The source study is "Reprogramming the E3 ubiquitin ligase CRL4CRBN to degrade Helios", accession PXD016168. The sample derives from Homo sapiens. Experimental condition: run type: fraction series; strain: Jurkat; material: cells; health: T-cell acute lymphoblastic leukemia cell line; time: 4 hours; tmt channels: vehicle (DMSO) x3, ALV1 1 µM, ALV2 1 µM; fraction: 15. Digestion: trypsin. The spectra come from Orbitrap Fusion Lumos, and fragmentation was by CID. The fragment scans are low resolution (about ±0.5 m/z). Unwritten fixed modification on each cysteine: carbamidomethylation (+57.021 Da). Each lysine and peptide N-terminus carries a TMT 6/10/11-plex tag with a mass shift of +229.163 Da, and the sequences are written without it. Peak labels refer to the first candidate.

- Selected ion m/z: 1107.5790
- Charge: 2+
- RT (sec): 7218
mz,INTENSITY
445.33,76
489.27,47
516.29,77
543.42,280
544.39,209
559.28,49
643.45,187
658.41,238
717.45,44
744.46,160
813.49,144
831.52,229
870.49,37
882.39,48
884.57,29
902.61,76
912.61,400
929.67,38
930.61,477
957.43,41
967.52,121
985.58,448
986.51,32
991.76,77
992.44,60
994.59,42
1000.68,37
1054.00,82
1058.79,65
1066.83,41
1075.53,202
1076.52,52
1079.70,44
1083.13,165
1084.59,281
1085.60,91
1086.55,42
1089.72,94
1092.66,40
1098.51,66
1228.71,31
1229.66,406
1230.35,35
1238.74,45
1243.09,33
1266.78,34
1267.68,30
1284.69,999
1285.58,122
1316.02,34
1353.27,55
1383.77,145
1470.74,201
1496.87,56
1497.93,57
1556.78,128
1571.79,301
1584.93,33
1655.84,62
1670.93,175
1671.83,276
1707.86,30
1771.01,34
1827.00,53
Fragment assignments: 445.33 (b3), 516.29 (a4), 543.42 (y5), 544.39 (b4), 643.45 (b5), 658.41 (y6), 744.46 (b6), 813.49 (b7-18), 831.52 (b7), 870.49 (y8), 902.61 (a8), 912.61 (b8-18), 930.61 (b8), 967.52 (y9-18), 985.58 (y9), 986.51 (y9 M+1), 1229.66 (b11), 1266.78 (y12-18), 1284.69 (y12), 1285.58 (y12 M+1), 1383.77 (y13), 1470.74 (y14), 1556.78 (b14), 1571.79 (y15), 1670.93 (y16), 1671.83 (b15), 1827.00 (y18)
Rank 1: GTGVVTSVPSDS(+27.99)PDDIAALR
Assignment confidence: high, 90%
Backbone bonds with an ion: 11 of 19; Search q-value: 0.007; Neutral mass: 2213.143 Da